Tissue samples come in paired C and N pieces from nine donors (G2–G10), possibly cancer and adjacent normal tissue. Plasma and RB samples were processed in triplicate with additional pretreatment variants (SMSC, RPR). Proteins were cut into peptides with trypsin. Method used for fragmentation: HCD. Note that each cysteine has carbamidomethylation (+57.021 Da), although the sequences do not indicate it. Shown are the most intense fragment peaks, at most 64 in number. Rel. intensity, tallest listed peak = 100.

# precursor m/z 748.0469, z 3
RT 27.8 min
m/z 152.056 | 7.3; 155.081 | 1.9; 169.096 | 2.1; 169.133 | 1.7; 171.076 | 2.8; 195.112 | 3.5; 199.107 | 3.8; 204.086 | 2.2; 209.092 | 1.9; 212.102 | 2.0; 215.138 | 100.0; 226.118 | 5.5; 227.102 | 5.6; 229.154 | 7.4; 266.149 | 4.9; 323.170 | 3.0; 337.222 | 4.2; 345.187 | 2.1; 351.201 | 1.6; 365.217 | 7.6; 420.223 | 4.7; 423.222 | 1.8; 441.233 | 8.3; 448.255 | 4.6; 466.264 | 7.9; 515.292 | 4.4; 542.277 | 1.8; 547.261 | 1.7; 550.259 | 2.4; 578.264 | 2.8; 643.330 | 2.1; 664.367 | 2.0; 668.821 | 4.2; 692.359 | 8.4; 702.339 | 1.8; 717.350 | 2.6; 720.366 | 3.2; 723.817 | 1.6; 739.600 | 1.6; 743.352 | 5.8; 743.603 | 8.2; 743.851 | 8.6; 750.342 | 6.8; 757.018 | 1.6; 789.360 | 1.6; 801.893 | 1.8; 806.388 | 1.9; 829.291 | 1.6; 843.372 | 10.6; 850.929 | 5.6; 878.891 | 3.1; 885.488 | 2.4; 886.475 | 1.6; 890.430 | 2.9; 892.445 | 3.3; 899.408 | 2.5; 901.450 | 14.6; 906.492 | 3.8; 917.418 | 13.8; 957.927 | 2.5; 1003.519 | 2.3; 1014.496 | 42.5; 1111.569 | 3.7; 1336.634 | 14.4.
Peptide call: GGPQPQHSQPPPQPPAVTPEPV
ID confidence: very likely, 90%
Modifications: none | Molecular formula: C100H152N28O31 | Theoretical neutral mass: 2241.1178 Da | Mass error: +0.5 ppm | Bond coverage: 8 of 21
Explained peaks: 155.081 is internal-GP | 169.096 is internal-PA | 195.112 is internal-PP | 199.107 is internal-TP | 209.092 is internal-PE-H2O | 212.102 is b3+ | 215.138 is y2+ | 226.118 is internal-PQ | 227.102 is internal-PE | 266.149 is internal-PPA | 323.170 is internal-PQP | 365.217 is internal-PPAV | 420.223 is internal-QPPP | 423.222 is y4-H2O+ | 441.233 is y4+ | 466.264 is internal-PPAVT | 542.277 is y5+ | 547.261 is b6-H2O+ | 578.264 is internal-PQHSQ | 668.821 is b13++ | 717.350 is b14++ | 789.360 is b8+ | 850.929 is b17++ | 892.445 is b18-H2O++ | 899.408 is b9-H2O+ | 901.450 is b18++ | 906.492 is y9+ | 917.418 is b9+ | 1014.496 is b20++ | 1336.634 is b13+